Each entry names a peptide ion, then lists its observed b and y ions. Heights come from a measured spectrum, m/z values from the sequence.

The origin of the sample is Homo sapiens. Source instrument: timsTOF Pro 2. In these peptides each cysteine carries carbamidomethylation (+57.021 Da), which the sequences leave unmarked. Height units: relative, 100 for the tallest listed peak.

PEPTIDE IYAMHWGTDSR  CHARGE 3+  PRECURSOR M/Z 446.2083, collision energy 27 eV
262.151:31 <y2>
277.155:4 <b2>
348.192:4 <b3>
377.178:22 <y3>
429.696:32 <y7^2>
430.200:9 <b7^2>
478.226:19 <y4>
495.217:24 <y8^2>
530.735:30 <y9^2>
535.247:100 <y5>
612.267:9 <y10^2>
721.326:65 <y6>
858.385:18 <y7>
859.392:16 <b7>
989.426:8 <y8>

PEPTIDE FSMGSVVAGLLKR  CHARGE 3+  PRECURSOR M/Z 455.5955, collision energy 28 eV
416.298:53 <y3>
586.404:84 <y5>
609.355:65 <y12^2>
657.441:60 <y6>
756.509:100 <y7>
855.577:18 <y8>
942.609:18 <y9>
999.631:62 <y10>

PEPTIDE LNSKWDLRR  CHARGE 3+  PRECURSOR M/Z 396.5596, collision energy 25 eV
373.209:74 <y5^2>
437.256:65 <y6^2>
444.304:22 <y3>
480.772:100 <y7^2>
537.794:44 <y8^2>
559.331:23 <y4>
629.341:33 <b5>
744.367:46 <b6>
745.410:10 <y5>

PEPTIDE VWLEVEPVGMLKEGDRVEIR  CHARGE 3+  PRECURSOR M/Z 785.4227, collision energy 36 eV
286.155:34 <b2>
288.203:24 <y2>
399.239:37 <b3>
528.282:41 <b4>
627.350:25 <b5>
672.415:9 <y5>
691.381:54 <b12^2>
701.877:33 <y12^2>
751.411:55 <y13^2>
756.393:23 <b6>
799.938:80 <y14^2>
864.459:38 <y15^2>
913.993:53 <y16^2>
978.515:60 <y17^2>
1035.057:100 <y18^2>
1128.096:9 <y19^2>